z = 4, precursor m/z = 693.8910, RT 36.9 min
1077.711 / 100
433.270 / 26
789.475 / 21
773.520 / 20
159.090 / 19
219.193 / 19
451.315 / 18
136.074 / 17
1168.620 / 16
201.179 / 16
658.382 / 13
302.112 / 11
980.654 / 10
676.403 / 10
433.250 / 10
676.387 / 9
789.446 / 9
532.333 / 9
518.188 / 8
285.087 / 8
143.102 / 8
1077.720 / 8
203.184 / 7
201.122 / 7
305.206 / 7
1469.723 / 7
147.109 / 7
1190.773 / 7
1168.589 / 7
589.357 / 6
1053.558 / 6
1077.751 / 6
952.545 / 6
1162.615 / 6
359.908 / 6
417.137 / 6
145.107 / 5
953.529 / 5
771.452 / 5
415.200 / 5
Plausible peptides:
* [iTRAQ8plex]-QVGSLYTDWDLLPPK[iTRAQ8plex]K[iTRAQ8plex] [firm]
PTMs: an iTRAQ 8-plex tag on the N-terminus, an iTRAQ 8-plex tag on K15 and an iTRAQ 8-plex tag on K16; Elemental formula: C108[13C]21H206N29[15N]3O34; Mass error: -23.1 ppm; Bonds covered: 11 of 15; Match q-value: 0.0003; Neutral mass: 2771.535 Da
What each peak is: immonium Y = 136.074 | immonium W = 159.090 | y4³⁺ = 359.908 | internal-DWD = 417.137 | b1 = 433.270 | y1 = 451.315 | internal-TDWD = 518.188 | b2 = 532.333 | b3 = 589.357 | b4-H2O = 658.382 | b4 = 676.387 | b5-H2O = 771.452 | b5 = 789.475 | b6 = 952.545 | y3 = 980.654 | y4 = 1077.720 | b8 = 1168.620 | b10 = 1469.723

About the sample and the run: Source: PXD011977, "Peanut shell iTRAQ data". organism=Arachis hypogaea. Proteins were digested with trypsin. Source instrument: TripleTOF 5600.